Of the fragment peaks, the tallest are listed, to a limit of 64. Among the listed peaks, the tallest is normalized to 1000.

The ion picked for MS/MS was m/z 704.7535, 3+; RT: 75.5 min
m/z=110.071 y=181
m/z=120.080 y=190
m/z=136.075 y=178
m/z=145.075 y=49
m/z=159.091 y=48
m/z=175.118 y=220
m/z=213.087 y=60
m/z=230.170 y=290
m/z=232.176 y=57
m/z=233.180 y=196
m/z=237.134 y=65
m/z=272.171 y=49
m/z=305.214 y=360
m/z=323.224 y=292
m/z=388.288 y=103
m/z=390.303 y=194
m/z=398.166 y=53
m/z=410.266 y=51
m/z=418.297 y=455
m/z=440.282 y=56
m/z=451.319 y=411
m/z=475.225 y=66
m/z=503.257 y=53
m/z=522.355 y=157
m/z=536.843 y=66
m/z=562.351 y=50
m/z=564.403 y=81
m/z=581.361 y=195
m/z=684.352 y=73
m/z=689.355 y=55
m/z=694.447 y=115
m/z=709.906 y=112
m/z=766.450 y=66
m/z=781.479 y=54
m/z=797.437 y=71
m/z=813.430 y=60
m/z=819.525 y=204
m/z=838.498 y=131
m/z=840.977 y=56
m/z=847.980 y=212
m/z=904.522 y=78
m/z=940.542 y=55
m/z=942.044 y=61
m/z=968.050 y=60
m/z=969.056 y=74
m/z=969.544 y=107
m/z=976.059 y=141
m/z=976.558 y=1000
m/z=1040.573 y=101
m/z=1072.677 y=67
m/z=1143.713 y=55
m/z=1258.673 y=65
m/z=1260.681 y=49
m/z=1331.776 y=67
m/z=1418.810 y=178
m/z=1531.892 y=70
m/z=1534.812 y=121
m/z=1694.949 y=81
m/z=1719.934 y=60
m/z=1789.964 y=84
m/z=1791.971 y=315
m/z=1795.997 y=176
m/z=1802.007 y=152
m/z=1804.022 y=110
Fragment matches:
y1 451.319
y2 522.355
y5 819.525
y5^2+ 410.266
y7 1072.677
y7^2+ 536.843
y8 1143.713
y10 1331.776
y11 1418.810
y11^2+ 709.906
y12 1531.892
y12^2+ 766.450
y13 1694.949
y13^2+ 847.980
b1 418.297
b2 581.361
b3 694.447
b4 781.479
b5 838.498
b6 969.544
b7 1040.573
a1 390.303
Imm-Y 136.075
cleaved tag 305.214
Candidate: [+304.2071]-IYISGMAPRPSLAK[+304.2071]
Estimated probability: 99%
Calculated monoisotopic mass: 2111.2422 Da
Error: -1.7 ppm
Share of listed intensity explained: 42%
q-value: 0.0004
Protein: Vitronectin (VTN, P04004)
Species: Homo sapiens
Neutral mass: 2111.239 Da

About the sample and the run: Sample species: Homo sapiens. Digestion was done with trypsin. Note that the data were acquired on Orbitrap Exploris 480 with HCD fragmentation.